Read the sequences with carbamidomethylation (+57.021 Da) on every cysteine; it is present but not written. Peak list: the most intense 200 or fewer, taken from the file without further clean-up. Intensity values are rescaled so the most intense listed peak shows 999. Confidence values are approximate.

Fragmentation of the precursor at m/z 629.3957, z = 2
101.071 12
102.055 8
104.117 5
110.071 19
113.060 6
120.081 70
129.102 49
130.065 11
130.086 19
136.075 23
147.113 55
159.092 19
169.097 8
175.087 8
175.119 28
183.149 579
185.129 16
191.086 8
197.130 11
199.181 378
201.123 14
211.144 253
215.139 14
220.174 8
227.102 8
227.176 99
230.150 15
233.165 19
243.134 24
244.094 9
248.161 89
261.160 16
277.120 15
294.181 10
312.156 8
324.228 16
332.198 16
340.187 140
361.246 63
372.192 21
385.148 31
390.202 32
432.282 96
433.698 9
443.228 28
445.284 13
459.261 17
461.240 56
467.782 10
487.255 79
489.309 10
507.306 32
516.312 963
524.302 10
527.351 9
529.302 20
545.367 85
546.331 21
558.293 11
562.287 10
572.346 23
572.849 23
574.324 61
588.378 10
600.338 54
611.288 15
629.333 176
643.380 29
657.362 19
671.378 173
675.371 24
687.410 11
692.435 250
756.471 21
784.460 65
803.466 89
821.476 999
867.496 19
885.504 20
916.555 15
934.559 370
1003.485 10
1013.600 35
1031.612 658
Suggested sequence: LLPIEFLALTK
Estimated confidence: 99%
Mods: none
Molecular formula: C62H104N12O15
Theoretical neutral mass: 1256.7744 Da
Error: +1.9 ppm
Explained intensity: 87%
Cleavages seen: 9 of 10
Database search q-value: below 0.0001
What each peak is:
102.06  immonium E
120.08  immonium F
129.10  y1-H2O
130.09  y1-NH3
147.11  y1
183.15  internal LP-CO
185.13  internal LA
197.13  internal LT-H2O
199.18  a2
211.14  internal LP
215.14  internal LT
227.18  b2
230.15  y2-H2O
233.17  internal FL-CO
243.13  internal IE
248.16  y2
261.16  internal FL
277.12  internal EF
324.23  b3
332.20  internal FLA
340.19  internal PIE
361.25  y3
372.19  internal IEF-H2O
390.20  internal IEF
432.28  y4
445.28  internal FLAL
461.24  internal EFLA
467.78  y8++
487.26  internal PIEF
507.31  y9-H2O++
516.31  y9++
527.35  y5-H2O
545.37  y5
600.34  internal PIEFL
671.38  internal PIEFLA
692.44  y6
803.47  y7-H2O
821.48  y7
916.56  y8-H2O
934.56  y8
1013.60  y9-H2O
1031.61  y9

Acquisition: The biological source of the sample is Toxoplasma gondii ME49. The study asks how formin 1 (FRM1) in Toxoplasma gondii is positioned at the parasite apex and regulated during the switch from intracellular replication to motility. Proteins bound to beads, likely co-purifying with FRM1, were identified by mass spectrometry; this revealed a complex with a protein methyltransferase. Recorded for this sample: strain: ME49; extract: in-gel tryptic digest. Proteins were subjected to digestion with trypsin. Acquisition was done on Orbitrap Eclipse.